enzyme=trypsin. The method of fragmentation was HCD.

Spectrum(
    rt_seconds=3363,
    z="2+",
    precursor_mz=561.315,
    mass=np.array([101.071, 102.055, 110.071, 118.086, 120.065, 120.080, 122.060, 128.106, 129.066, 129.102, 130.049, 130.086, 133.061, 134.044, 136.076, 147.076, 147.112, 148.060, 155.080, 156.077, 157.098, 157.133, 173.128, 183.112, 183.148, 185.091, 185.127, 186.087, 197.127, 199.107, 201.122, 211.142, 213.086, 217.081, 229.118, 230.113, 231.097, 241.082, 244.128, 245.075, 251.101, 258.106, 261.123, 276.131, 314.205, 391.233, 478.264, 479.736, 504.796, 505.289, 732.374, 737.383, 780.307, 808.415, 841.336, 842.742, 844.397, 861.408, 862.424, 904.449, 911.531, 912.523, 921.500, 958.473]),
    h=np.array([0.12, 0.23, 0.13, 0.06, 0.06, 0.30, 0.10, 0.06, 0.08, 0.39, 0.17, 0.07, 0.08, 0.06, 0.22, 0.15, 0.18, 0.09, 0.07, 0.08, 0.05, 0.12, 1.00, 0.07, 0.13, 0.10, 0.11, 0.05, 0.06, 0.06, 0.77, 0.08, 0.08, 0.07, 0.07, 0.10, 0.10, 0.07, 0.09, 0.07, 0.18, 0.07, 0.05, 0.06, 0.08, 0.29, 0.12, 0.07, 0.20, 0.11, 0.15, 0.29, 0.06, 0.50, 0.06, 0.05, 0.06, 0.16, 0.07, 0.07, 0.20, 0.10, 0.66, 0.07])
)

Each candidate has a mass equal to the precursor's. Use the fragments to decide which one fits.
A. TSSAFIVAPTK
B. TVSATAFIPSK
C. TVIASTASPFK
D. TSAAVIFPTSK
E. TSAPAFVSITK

It is C, TVIASTASPFK. Matched b and y ions stand at 1 for A, 3 for B, 8 for C, 1 for D and 1 for E.

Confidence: secure
Fragment annotation: 147.112 y1; 391.233 y3; 478.264 y4; 737.383 y7; 808.415 y8; 921.500 y9; 201.122 b2; 314.205 b3; 129.102 y1-H2O; 130.086 y1-NH3; 183.112 b2-H2O; 173.128 a2; 157.098 int(SP-CO); 157.133 int(IA-CO); 185.091 int(SP); 185.127 int(IA); 120.080 imm F